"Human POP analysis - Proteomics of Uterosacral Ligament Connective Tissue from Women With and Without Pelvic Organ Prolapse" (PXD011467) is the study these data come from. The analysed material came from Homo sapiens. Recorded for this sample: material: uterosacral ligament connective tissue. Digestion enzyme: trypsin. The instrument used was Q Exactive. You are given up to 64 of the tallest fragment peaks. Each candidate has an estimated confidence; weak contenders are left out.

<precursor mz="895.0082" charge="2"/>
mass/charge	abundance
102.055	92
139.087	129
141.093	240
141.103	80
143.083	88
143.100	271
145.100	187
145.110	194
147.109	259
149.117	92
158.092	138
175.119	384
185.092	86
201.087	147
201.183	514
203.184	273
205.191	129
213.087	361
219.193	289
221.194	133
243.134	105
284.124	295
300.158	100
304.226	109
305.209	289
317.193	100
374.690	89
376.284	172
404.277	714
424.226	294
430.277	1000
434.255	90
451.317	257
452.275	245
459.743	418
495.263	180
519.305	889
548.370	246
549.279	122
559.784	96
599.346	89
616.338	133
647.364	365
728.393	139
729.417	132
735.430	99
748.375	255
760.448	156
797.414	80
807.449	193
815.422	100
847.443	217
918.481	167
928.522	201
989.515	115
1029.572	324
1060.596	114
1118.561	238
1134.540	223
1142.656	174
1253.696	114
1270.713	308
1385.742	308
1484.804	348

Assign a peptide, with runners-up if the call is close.
[iTRAQ8plex]-VDQLTAQLADLAAR
Conf.: high

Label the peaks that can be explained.
mz,ion
158.092,y1-17
175.119,y1
300.158,int LAD
317.193,y3
376.284,a1
404.277,b1
430.277,y4
519.305,b2
616.338,y6
647.364,b3
729.417,y7
760.448,b4
928.522,y9
1029.572,y10
1060.596,b7
1142.656,y11
1253.696,y12-17
1270.713,y12
1385.742,y13

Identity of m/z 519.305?
The ion b2 gives the peak at m/z 519.305; it corresponds to the first 2 residues (VD), charge 1+.

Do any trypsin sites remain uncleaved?
None present.